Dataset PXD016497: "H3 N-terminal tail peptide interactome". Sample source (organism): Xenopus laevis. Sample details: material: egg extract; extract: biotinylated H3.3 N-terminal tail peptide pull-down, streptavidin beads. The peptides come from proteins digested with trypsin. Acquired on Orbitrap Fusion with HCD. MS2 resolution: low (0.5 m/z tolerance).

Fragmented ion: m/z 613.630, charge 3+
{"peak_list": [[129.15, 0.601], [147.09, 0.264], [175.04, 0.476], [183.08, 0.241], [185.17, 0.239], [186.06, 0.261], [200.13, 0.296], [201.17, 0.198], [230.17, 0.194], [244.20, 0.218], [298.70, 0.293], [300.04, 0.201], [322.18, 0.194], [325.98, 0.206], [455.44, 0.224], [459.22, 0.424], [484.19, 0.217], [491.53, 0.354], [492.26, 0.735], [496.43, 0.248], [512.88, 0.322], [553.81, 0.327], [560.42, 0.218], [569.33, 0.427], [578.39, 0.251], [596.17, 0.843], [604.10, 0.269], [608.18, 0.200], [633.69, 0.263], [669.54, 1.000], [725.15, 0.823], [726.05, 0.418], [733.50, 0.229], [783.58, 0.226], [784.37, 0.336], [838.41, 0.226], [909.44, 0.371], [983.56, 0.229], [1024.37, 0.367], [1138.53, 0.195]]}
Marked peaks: 175.04 [y1 +R] | 322.18 [y2 +F] | 459.22 [y3 +H] | 230.17 [y3++] | 596.17 [y4 +H] | 298.70 [y4++] | 725.15 [y5 +E] | 838.41 [y6 +L] | 909.44 [y7 +A] | 455.44 [y7++] | 1024.37 [y8 +D] | 512.88 [y8++] | 569.33 [y9++ +L] | 633.69 [y10++ +E] | 669.54 [y11++ +A] | 733.50 [y12++ +Q] | 784.37 [y13++ +T] | 560.42 [y9-H2O++] | 484.19 [b5-H2O] | 492.26 [b10-H2O++] | 726.05 [y5 isotope]
Shortlist:
1. SGQTQAELDALEHHFR (prob. 99%)
Modified residues: none; Molecular formula: C78H119N25O27; Monoisotopic mass: 1837.8707 Da; Explained intensity: 63%; Cleavages seen: 13 of 15; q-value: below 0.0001; Protein match: Hyaluronan/mRNA-binding protein domain-containing protein (XELAEV_18022965mg, A0A974D466); Protein positions: 315-330; Observed mass: 1837.868 Da; Residues the ladder does not order: S1-Q3